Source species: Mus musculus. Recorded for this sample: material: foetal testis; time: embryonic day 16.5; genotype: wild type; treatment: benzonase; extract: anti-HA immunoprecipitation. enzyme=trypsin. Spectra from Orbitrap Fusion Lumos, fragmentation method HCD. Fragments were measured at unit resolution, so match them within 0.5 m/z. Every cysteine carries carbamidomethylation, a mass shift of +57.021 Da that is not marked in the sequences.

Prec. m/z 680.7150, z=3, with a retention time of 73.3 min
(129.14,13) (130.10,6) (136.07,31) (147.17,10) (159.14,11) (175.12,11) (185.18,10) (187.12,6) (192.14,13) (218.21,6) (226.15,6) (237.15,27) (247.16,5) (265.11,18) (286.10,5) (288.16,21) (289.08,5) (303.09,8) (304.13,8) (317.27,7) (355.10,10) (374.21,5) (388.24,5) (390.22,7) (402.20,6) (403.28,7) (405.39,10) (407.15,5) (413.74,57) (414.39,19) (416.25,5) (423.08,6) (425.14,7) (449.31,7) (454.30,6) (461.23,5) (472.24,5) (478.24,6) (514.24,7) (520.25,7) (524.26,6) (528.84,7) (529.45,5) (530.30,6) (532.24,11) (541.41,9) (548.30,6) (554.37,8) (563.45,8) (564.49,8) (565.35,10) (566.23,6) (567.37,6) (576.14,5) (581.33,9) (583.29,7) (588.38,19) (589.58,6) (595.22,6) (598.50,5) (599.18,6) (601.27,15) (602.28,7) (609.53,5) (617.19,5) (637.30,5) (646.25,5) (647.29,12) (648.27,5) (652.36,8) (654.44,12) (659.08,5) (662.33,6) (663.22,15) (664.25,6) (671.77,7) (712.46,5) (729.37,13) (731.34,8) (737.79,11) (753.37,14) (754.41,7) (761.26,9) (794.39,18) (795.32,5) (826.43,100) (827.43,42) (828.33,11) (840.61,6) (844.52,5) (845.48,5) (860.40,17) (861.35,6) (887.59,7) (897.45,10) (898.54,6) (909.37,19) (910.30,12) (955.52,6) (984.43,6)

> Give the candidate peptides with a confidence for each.
1. VLKIEAVSDTSAPQAQVGVK - very strong

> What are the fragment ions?
| m/z | ion |
|---|---|
| 129.14 | y1-H2O |
| 147.17 | y1 |
| 185.18 | a2 |
| 303.09 | y3 |
| 402.20 | y4 |
| 413.74 | y8 2+ |
| 454.30 | b4 |
| 530.30 | y5 |
| 565.35 | b5-H2O |
| 601.27 | y6 |
| 602.28 | y6 isotope |
| 647.29 | b13-H2O 2+ |
| 654.44 | b6 |
| 729.37 | y7 or y15 2+ |
| 753.37 | b7 |
| 754.41 | b7 isotope |
| 794.39 | y16 2+ |
| 826.43 | y8 |
| 827.43 | y8 isotope |
| 840.61 | b8 |
| 860.40 | b17-H2O 2+ |
| 897.45 | y9 |
| 898.54 | y9 isotope |
| 955.52 | b9 |
| 984.43 | y10 |

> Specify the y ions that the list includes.
y1, y3, y4, y5, y6, y8, y9, y10 and y16.